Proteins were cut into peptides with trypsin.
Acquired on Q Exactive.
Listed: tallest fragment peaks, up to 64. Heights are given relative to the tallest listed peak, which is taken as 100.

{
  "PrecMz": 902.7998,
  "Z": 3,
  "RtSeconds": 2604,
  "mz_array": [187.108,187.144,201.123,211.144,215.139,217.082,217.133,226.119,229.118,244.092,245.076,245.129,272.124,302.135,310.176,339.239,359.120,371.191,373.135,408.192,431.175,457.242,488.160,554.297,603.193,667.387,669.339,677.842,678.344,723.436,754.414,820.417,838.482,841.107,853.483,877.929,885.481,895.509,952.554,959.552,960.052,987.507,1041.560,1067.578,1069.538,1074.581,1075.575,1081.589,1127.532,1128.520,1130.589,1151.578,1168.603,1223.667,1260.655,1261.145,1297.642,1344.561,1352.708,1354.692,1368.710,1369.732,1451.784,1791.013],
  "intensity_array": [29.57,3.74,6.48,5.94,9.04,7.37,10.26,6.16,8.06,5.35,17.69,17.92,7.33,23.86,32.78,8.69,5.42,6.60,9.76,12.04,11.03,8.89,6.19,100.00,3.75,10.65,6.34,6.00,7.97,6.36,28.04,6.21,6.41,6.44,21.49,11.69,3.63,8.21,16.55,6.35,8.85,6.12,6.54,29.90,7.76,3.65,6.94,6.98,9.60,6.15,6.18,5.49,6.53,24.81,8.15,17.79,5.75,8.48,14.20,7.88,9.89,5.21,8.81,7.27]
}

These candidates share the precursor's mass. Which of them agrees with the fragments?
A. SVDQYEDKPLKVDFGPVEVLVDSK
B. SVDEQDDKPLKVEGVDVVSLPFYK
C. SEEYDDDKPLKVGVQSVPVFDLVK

B
Count the b and y ions that match: 3 for A, 23 for B and 1 for C.

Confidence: 99%
Matched peaks:
| m/z | ion |
|---|---|
| 187.11 | b2 |
| 201.12 | SL internal |
| 211.14 | PL internal |
| 217.08 | DE-CO internal |
| 217.13 | PF-CO internal |
| 229.12 | VE internal |
| 244.09 | QD internal |
| 245.08 | DE internal |
| 245.13 | PF internal |
| 272.12 | GVD internal |
| 302.14 | b3 |
| 310.18 | y2 |
| 339.24 | KPL internal |
| 359.12 | QDD internal |
| 371.19 | GVDV internal |
| 373.14 | DEQ internal |
| 408.19 | PFY internal |
| 431.18 | b4 |
| 457.24 | y3 |
| 488.16 | DEQD internal |
| 554.30 | y4 |
| 667.39 | y5 |
| 669.34 | b12-NH3^2 |
| 677.84 | b12^2 |
| 678.34 | b12^2+i |
| 754.41 | y6 |
| 820.42 | b15^2 |
| 838.48 | y15-NH3^2 |
| 853.48 | y7 |
| 877.93 | b16^2 |
| 895.51 | y16^2 |
| 952.55 | y8 |
| 959.55 | y17^2 |
| 960.05 | y17^2+i |
| 1067.58 | y9 |
| 1074.58 | y19^2 |
| 1127.53 | b10 |
| 1223.67 | y11 |
| 1260.66 | y22^2 |
| 1352.71 | y12 |
| 1354.69 | b12 |
| 1451.78 | y13 |